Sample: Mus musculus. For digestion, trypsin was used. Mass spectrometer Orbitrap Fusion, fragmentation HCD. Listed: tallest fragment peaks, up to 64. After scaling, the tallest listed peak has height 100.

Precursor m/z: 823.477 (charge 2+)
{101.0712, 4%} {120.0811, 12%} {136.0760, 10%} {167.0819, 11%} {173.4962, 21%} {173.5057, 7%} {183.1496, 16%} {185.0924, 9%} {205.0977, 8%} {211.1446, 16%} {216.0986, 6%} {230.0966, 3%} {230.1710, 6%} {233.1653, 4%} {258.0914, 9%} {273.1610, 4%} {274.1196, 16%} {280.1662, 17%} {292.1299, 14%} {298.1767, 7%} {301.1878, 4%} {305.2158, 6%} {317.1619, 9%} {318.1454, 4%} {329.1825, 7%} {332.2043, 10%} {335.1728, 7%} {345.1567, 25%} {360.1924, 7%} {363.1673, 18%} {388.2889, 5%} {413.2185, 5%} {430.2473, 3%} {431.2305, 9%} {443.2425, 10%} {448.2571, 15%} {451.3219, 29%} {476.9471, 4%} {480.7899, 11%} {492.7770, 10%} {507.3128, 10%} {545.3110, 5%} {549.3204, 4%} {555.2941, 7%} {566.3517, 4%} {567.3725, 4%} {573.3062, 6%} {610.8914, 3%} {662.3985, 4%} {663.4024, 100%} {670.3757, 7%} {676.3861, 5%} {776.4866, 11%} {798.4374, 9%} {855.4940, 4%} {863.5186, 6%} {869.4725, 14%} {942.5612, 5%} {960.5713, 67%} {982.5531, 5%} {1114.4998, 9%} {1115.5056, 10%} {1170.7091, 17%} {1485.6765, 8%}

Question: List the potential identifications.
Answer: FGSAIPIPSLPDK(+304.21)
Estimated confidence: almost certain

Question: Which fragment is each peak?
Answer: 120.0811 is immonium F; 167.0819 is internal PS-H2O; 183.1496 is internal IP-CO; 185.0924 is internal PS; 205.0977 is b2; 211.1446 is internal IP; 216.0986 is internal GSA; 274.1196 is b3-H2O; 280.1662 is internal IPS-H2O; 292.1299 is b3; 298.1767 is internal IPS; 305.2158 is intact tag; 329.1825 is internal GSAI; 335.1728 is a4; 345.1567 is b4-H2O; 363.1673 is b4; 451.3219 is y1; 480.7899 is y6^2+; 545.3110 is a6; 549.3204 is y2-NH3; 555.2941 is b6-H2O; 566.3517 is y2; 573.3062 is b6; 663.4024 is y3; 776.4866 is y4; 863.5186 is y5; 942.5612 is y6-H2O; 960.5713 is y6; 1170.7091 is y8

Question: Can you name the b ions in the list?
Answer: b2, b3, b4 and b6.

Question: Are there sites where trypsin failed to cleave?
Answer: Missed cleavages: none.

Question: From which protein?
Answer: Sorting nexin-9 (Snx9, Q91VH2), residues 301 to 313.